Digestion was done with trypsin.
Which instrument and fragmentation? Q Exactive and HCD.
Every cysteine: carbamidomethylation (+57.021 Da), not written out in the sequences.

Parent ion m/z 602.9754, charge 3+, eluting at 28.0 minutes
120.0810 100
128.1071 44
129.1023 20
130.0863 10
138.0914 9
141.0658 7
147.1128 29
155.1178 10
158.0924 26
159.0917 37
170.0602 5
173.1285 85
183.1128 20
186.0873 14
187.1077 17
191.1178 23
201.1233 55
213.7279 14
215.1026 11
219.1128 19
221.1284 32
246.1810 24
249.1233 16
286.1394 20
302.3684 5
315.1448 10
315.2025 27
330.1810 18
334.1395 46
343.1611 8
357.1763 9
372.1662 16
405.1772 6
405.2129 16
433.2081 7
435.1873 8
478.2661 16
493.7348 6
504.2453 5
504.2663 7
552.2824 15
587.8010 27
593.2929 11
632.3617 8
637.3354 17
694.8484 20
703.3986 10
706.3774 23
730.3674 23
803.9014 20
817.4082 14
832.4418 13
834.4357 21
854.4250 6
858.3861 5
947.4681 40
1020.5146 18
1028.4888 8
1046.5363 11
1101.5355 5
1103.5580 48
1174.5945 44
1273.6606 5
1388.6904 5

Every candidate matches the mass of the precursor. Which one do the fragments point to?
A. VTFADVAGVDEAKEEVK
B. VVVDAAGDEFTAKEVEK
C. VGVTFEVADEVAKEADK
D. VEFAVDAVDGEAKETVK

VTFADVAGVDEAKEEVK, listed as A.

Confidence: very high
Ions assigned:
y1	147.1128
y2	246.1810
y4	504.2663
y5	632.3617
y6	703.3986
y7	832.4418
y8	947.4681
y9	1046.5363
y10	1103.5580
y10++	552.2824
y11	1174.5945
y11++	587.8010
y12	1273.6606
y12++	637.3354
y13	1388.6904
y13++	694.8484
y14++	730.3674
y15++	803.9014
y16++	854.4250
b2	201.1233
y1-H2O	129.1023
y1-NH3	130.0863
b2-H2O	183.1128
b3-H2O	330.1810
a2	173.1285
internal-DV-CO	187.1077
internal-FA-CO	191.1178
internal-DV	215.1026
internal-FA	219.1128
internal-TF-CO	221.1284
internal-TF	249.1233
internal-ADV	286.1394
internal-FAD	334.1395
internal-DVAG	343.1611
internal-ADVA	357.1763
internal-FADV	433.2081
internal-TFAD	435.1873
imm F	120.0810